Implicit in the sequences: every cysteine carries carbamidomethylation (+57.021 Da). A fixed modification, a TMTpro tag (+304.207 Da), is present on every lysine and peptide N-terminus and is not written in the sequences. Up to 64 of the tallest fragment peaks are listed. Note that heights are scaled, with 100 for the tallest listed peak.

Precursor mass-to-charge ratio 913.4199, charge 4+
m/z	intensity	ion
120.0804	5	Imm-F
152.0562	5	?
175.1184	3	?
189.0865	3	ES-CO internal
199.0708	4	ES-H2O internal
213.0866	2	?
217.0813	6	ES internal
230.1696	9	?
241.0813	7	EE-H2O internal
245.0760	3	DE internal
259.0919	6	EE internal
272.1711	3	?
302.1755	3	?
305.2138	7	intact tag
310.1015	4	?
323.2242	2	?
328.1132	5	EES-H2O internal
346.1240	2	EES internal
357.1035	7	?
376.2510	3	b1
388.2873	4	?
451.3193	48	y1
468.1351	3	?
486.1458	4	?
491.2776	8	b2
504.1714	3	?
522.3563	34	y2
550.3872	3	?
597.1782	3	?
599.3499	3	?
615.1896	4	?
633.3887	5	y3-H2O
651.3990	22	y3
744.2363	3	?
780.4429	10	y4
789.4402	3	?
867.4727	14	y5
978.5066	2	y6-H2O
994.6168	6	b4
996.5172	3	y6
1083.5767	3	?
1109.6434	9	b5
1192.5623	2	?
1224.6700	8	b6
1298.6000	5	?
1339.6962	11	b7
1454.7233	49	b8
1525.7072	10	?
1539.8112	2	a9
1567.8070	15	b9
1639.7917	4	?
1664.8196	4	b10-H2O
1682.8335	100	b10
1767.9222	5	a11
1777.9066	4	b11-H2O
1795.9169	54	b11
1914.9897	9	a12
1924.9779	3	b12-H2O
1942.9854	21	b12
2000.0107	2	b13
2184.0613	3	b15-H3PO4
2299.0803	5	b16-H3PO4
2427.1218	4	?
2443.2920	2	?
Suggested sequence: ADAKDDDDIDLFGS[+79.9663]DDEEESEEAK
Posterior probability: 99%
PTMs: phosphorylation on S14
Formula: C131[13C]21H236N29[15N]6O65P
Calculated mass: 3649.6502 Da
Matched intensity: 83%
Backbone bonds with an ion: 18 of 23
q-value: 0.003
Observed mass: 3649.650 Da
Peptide ends: one end was not made by the enzyme

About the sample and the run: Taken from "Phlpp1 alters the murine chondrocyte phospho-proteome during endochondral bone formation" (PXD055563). In terms of species, the sample is from Mus musculus. Experimental condition: material: chondrocytes; extract: phosphopeptide enriched (Fe-NTA); fraction: 07. Cleaved with trypsin. Mass spectrometer used: Orbitrap Fusion Lumos.